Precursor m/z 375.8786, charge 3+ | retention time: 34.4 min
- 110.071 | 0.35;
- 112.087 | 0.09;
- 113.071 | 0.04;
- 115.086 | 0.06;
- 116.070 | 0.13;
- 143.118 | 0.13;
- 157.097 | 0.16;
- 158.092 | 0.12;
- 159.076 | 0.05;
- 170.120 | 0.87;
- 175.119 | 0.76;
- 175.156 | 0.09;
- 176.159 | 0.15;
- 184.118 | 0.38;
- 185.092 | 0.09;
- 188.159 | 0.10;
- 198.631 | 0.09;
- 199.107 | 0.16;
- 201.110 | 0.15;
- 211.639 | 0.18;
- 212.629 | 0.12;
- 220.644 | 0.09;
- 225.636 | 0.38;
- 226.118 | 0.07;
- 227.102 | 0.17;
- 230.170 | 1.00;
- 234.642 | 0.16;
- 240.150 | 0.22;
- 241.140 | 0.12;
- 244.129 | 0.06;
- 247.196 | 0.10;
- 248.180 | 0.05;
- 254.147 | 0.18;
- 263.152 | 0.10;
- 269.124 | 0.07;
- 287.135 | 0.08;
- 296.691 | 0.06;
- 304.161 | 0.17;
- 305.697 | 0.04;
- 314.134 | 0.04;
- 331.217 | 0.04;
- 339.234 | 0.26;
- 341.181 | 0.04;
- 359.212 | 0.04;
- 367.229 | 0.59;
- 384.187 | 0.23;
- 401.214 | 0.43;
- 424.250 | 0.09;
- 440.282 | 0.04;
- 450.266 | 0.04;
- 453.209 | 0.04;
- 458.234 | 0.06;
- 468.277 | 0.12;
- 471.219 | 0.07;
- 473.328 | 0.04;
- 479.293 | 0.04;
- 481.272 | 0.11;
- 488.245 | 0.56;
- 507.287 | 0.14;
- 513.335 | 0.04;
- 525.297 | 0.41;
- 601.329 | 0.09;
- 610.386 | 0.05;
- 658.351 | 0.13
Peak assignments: 110.071 Imm-H, 112.087 Imm-R-17, 157.097 internal SP-28, 158.092 y1-17, 159.076 internal TG, 175.119 y1, 184.118 b1(2+), 185.092 internal SP, 199.107 internal PE-28, 201.110 y3(2+), 225.636 b2-18(2+), 227.102 internal PE, 230.170 intact tag, 234.642 b2(2+), 254.147 b3-18(2+), 263.152 b3(2+), 287.135 y2-17, 304.161 y2, 314.134 internal SPE, 339.234 a1, 367.229 b1, 384.187 y3-17, 401.214 y3, 440.282 a2, 450.266 b2-18, 468.277 b2, 471.219 y4-17, 488.245 y4, 507.287 b3-18, 525.297 b3, 601.329 y5, 658.351 y6
Best match: [TMT6plex]-HTGISPER (99%)
Mods: a TMT 6/10/11-plex tag on the N-terminus; Formula: C45[13C]4H81N14[15N]O15; Backbone bonds with an ion: 7 of 7; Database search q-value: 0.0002; Protein's organism: Homo sapiens; Neutral mass: 1124.614 Da; Residues the ladder does not order: none

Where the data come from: Organism of origin: Homo sapiens. Sample details: strain: KKU-213; material: biliary tract cancer cells; extract: whole proteome. The protease used was trypsin. Which instrument? Q Exactive.